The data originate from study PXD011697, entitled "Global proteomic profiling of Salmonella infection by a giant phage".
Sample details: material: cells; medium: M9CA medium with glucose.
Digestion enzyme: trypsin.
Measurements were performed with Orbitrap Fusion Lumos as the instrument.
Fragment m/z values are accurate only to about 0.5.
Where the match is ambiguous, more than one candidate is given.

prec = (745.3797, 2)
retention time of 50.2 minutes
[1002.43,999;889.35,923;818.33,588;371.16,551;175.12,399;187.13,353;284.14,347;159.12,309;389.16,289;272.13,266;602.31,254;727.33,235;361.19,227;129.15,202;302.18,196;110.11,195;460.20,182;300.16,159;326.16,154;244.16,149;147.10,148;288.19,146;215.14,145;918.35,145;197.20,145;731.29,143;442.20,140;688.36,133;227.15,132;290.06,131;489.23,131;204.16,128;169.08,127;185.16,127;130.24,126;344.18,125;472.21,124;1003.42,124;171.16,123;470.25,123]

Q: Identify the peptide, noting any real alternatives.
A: VSDSVLASEIQGER, probability 99%

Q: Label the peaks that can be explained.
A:
y1: 175.12
y3: 361.19
y4: 489.23
y5: 602.31
y6: 731.29
y7: 818.33
y8: 889.35
y9: 1002.43
b2: 187.13
b3: 302.18
b4: 389.16
y3-17: 344.18
y4-17: 472.21
b2-18: 169.08
b3-18: 284.14
b4-18: 371.16
b5-18: 470.25
a2: 159.12
a5: 460.20
y9 iso1: 1003.42

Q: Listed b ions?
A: b2, b3 and b4.

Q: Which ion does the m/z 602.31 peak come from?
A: Assignment for m/z 602.31: y5, i.e. the last 5 residues (IQGER), charge 1+.